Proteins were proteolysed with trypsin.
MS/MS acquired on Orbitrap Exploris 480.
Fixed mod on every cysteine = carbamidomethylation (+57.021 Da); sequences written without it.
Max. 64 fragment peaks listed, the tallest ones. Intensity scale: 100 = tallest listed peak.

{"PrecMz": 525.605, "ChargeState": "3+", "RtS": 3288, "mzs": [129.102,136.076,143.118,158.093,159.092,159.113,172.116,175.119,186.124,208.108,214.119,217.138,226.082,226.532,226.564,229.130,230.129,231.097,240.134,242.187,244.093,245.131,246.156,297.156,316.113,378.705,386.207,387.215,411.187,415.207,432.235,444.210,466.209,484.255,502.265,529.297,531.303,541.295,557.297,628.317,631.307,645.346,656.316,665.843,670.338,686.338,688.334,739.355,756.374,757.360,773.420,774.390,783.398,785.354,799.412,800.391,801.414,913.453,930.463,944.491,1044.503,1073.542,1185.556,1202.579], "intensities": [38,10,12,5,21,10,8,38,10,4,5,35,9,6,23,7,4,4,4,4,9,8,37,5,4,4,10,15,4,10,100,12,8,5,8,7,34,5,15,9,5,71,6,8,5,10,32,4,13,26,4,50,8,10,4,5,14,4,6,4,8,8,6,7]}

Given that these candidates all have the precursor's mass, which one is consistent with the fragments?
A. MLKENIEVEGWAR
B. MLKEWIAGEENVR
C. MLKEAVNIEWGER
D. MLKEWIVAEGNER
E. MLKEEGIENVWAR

E fits best. Compare the matched b and y ions: 8 for A, 6 for B, 6 for C, 6 for D and 17 for E.

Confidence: near certain
Assigned peaks: 158.093 y1-NH3 | 159.092 imm(W) | 175.119 y1 | 186.124 int. NV-CO | 208.108 y3-NH3 2+ | 214.119 int. NV | 217.138 a2 | 226.082 int. EN-H2O | 229.130 y2-NH3 | 242.187 int. LK | 244.093 int. EN | 245.131 b2 | 246.156 y2 | 316.113 int. EEG | 415.207 y3-NH3 | 432.235 y3 | 444.210 int. KEEG | 484.255 b4-H2O | 502.265 b4 | 531.303 y4 | 628.317 y5-NH3 | 631.307 b5 | 645.346 y5 | 656.316 b11-H2O 2+ | 665.843 y11 2+ | 688.334 b6 | 756.374 y6-H2O | 757.360 y6-NH3 | 773.420 a7 | 774.390 y6 | 783.398 b7-H2O | 801.414 b7 | 930.463 b8 | 944.491 y8 | 1044.503 b9 | 1073.542 y9 | 1185.556 y10-NH3 | 1202.579 y10